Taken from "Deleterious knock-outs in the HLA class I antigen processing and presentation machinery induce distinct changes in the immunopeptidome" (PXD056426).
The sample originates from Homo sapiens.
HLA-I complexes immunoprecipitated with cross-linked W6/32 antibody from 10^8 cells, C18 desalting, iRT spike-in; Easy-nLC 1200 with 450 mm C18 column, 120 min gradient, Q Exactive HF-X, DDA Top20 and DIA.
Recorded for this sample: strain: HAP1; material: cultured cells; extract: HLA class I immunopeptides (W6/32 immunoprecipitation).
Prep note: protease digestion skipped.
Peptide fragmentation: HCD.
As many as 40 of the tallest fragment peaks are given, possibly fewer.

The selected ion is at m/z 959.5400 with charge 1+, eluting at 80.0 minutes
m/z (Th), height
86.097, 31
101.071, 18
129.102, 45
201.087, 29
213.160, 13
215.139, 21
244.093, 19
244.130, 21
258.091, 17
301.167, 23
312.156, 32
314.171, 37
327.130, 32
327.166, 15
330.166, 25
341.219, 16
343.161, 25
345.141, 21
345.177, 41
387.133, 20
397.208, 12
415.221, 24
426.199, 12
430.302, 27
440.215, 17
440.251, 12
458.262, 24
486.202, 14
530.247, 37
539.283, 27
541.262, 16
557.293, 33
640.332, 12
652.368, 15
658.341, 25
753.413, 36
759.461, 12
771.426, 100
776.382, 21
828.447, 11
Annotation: 430.302: y4; 759.461: y7 +ITD; 201.087: b2 +AE; 314.171: b3 +I; 415.221: b4 +T; 530.247: b5 +D; 658.341: b6 +K; 771.426: b7 +L; 828.447: b8 +G; 397.208: b4-H2O; 640.332: b6-H2O; 753.413: b7-H2O; 312.156: internal ITD-H2O; 327.166: internal TDK-H2O; 330.166: internal ITD; 345.177: internal TDK; 458.262: internal ITDK; 86.097: imm. L/I
Best match: AEITDKLGL (very strong)
Elemental formula: C42H74N10O15
Monoisotopic mass: 958.5335 Da
Matched intensity: 54%
Residues whose order the peaks leave open: A1-E2